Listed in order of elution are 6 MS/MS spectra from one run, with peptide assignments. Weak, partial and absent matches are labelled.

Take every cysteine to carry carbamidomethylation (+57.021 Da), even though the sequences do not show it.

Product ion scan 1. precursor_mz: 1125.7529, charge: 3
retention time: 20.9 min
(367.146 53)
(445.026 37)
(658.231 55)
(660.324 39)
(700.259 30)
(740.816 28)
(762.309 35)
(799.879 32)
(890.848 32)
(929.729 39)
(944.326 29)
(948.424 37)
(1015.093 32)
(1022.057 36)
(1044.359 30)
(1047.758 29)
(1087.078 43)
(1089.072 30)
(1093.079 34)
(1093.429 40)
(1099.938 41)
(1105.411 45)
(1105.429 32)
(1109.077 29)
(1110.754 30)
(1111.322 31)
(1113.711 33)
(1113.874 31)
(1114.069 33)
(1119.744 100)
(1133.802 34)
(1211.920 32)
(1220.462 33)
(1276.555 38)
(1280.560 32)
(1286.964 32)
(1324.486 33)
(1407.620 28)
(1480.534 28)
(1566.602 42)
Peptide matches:
1) GGTM(+15.99)TDLDEQEDESM(+15.99)ETTGKDEDENS(+79.97)TGNK 40%
2) GGTM(+15.99)TDLDEQEDESM(+15.99)ETTGKDEDENST(+79.97)GNK 20%
3) another sequence or form 40%
Precursor neutral mass: 3374.237 Da
Labelled peaks under the best match: 700.259 -> y6 | 944.326 -> y8 | 1220.462 -> y21^2 | 1211.920 -> y21-17^2 | 1480.534 -> b27-98^2 | 1093.079 -> p-98^3 | 1119.744 -> p-18^3

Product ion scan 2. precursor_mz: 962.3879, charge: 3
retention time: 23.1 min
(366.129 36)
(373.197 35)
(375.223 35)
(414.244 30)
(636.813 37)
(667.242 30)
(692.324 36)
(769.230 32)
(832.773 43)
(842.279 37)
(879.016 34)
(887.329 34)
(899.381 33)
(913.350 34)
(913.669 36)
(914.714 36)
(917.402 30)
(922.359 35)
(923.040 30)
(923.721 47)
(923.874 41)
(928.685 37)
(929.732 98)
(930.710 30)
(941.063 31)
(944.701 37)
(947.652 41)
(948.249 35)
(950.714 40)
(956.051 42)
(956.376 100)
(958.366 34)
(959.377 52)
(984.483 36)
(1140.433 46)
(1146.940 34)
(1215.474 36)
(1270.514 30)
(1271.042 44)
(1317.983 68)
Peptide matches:
1) LHNENAEM(+15.99)DSDSSSSGTETDLHGS(+79.97)LR 25%
2) LHNENAEM(+15.99)DS(+79.97)DSSSSGTETDLHGSLR 5%
3) LHNENAEM(+15.99)DSDS(+79.97)SSSGTETDLHGSLR 5%
4) LHNENAEM(+15.99)DSDSSSSGTET(+79.97)DLHGSLR 5%
5) another sequence or form 60%
Precursor neutral mass: 2884.142 Da
Labelled peaks under the best match: 1317.983 -> y24^2 | 414.244 -> y4-98 | 899.381 -> y17-18^2 | 1140.433 -> b10-17 | 929.732 -> p-98^3 | 941.063 -> p-64^3 | 956.376 -> p-18^3

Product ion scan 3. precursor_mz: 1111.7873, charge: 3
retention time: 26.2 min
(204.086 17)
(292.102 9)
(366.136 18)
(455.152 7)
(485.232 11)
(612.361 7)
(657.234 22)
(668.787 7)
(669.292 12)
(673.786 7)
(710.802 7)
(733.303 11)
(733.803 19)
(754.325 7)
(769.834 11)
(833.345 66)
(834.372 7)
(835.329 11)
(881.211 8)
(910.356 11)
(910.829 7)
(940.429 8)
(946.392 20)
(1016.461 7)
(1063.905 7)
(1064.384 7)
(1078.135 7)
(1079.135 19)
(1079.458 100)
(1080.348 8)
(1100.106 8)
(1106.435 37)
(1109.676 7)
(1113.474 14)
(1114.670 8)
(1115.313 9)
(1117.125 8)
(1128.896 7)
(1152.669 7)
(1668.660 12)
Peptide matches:
1) RCPAPGDTQHSEEAEPEPSQEAESGS(+79.97)WER 50%
2) RCPAPGDTQHSEEAEPEPSQEAES(+79.97)GSWER 35%
3) RCPAPGDTQHSEEAEPEPS(+79.97)QEAESGSWER 5%
Precursor neutral mass: 3332.340 Da
Labelled peaks under the best match: 657.234 -> y4 | 1668.660 -> y14 | 1063.905 -> y18^2 | 485.232 -> b4 | 754.325 -> b7 | 668.787 -> b12^2 | 733.303 -> b13^2 | 833.345 -> b15^2 | 946.392 -> b17^2 | 733.803 -> b13^2 13C

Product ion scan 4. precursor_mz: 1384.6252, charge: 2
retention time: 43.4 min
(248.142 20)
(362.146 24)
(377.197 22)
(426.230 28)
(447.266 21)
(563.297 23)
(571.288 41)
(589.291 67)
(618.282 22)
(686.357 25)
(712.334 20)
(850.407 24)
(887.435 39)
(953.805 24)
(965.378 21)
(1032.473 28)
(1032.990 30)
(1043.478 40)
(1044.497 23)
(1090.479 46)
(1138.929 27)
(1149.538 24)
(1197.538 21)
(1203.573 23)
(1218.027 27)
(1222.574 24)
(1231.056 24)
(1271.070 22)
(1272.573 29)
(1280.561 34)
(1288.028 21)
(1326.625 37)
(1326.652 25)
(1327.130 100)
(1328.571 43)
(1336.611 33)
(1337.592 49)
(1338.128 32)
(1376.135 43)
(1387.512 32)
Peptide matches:
1) LPNTYPNSSS(+79.97)PGPGGLGGSVHYATMAR 50%
2) LPNTYPNSS(+79.97)SPGPGGLGGSVHYATMAR 25%
3) LPNTYPNS(+79.97)SSPGPGGLGGSVHYATMAR 5%
4) LPNTYPNSSSPGPGGLGGS(+79.97)VHYATMAR 5%
Precursor neutral mass: 2767.236 Da
Labelled peaks under the best match: 377.197 -> y3 | 712.334 -> y6 | 1149.538 -> y11 | 1090.479 -> y22^2 | 426.230 -> b4 | 589.291 -> b5 | 686.357 -> b6 | 887.435 -> b8 | 1271.070 -> y25-17^2 | 571.288 -> b5-18 | 1043.478 -> b10-98 | 1197.538 -> b12-98 | 1376.135 -> p-17^2

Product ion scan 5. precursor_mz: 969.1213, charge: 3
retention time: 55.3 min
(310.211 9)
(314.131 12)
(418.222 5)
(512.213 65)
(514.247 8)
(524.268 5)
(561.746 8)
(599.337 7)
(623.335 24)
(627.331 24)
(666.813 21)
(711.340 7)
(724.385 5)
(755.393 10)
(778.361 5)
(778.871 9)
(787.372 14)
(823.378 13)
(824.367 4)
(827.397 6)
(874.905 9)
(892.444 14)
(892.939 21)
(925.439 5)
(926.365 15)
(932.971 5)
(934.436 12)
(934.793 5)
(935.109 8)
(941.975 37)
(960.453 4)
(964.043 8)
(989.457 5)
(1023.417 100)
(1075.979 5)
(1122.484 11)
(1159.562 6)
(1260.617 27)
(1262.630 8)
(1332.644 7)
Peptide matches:
1) EAEALLQSM(+15.99)GLTPESPIVPPPM(+15.99)S(+79.97)PSSK 85%
2) another sequence or form 15%
Calculated mass: 2904.3538 Da
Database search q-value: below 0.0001
Precursor neutral mass: 2904.342 Da
Order taken from the database: E1-L5, S8-M9, G10-L11, P13-S15, P16-I17, P20-K27
Labelled peaks: 926.365 -> y8 | 1023.417 -> y9 | 512.213 -> y9^2 | 1122.484 -> y10 | 561.746 -> y10^2 | 666.813 -> y12^2 | 823.378 -> y15^2 | 1075.979 -> y20^2 | 514.247 -> b5 | 627.331 -> b6 | 755.393 -> b7 | 989.457 -> b9 | 1159.562 -> b11 | 1260.617 -> b12 | 925.439 -> y9-98 | 599.337 -> a6 | 310.211 -> int PIV | 314.131 -> int PES | 524.268 -> int PESPI | 623.335 -> int PESPIV

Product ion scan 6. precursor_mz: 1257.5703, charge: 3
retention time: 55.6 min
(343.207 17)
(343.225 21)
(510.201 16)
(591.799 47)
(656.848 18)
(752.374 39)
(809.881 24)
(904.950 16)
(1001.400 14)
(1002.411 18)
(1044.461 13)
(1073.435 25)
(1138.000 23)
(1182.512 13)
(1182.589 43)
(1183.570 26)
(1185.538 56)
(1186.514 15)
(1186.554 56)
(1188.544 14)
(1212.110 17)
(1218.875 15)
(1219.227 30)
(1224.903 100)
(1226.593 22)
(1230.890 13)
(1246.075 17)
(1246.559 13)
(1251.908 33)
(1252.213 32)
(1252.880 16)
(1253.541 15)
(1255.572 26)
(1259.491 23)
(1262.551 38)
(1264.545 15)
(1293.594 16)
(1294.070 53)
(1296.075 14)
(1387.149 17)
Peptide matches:
1) HNLFEDNMALPSES(+79.97)VSSLTDLKPPTGSNQAS(+79.97)PAR 10%
2) HNLFEDNMALPS(+79.97)ESVSSLTDLKPPTGSNQAS(+79.97)PAR 5%
3) HNLFEDNMALPSESVSS(+79.97)LTDLKPPTGSNQAS(+79.97)PAR 5%
4) HNLFEDNMALPSESVS(+79.97)SLTDLKPPTGSNQAS(+79.97)PAR 5%
5) another sequence or form 75%
Precursor neutral mass: 3769.689 Da
Labelled peaks under the best match: 343.207 -> y3 | 510.201 -> y4 | 1262.551 -> y12 | 752.374 -> y14^2 | 809.881 -> y15^2 | 1293.594 -> y24^2 | 1001.400 -> b8 | 1185.538 -> b10 | 1182.512 -> b21-17^2 | 1246.075 -> b22-18^2 | 1246.559 -> b22-17^2 | 1224.903 -> p-98^3 | 1251.908 -> p-17^3 | 1002.411 -> b8 13C

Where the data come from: The sample derives from Homo sapiens. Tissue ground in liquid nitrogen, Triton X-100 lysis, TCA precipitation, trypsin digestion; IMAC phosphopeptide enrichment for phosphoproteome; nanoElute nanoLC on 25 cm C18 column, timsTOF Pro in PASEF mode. Proteins were cut into peptides with trypsin.